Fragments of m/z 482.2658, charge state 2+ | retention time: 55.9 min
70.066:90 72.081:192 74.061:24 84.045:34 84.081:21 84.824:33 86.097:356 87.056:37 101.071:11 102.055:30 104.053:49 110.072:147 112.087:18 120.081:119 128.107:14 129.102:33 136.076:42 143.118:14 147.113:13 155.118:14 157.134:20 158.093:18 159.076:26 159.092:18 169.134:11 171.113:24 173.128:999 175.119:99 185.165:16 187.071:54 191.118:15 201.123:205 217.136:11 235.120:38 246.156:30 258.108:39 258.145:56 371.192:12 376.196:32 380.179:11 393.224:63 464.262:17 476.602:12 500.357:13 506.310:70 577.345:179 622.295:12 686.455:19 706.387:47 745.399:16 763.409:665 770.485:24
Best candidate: SLGEALFAR, high
Modified residues: none; Formula: C43H70N12O13; Calculated monoisotopic mass: 962.5185 Da; Precursor error: -1.5 ppm; Share of listed intensity explained: 77%; Backbone bonds with an ion: 7 of 8; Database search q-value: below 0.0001; Source protein: Transcriptional regulator, MarR family (Pden_1068, A1B0Y3); Residues: 110-118; Protein's organism: Paracoccus denitrificans; Observed mass: 962.517 Da; Residues the ladder does not order: S1-L2
Ions assigned: a2 173.13, y7 763.41, immonium L/I 86.10, b2 201.12, y5 577.35, immonium F 120.08, y1 175.12, y4 506.31, y3 393.22, b3 258.15, internal GE 187.07, y6 706.39, internal GEA 258.11, immonium E-H2O 84.05, y3-NH3 376.20, immonium E 102.06, y2 246.16, internal GE-CO 159.08, internal LG 171.11, y1-NH3 158.09, immonium R-NH3 112.09, y7-H2O 745.40, internal LG-CO 143.12, internal LGEA 371.19

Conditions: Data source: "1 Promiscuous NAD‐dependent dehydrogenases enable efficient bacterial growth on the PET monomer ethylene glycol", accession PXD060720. Sample: Paracoccus denitrificans SD1. Experimental condition: material: cells. Protein cleavage by trypsin. Setup: Orbitrap Exploris 480, HCD.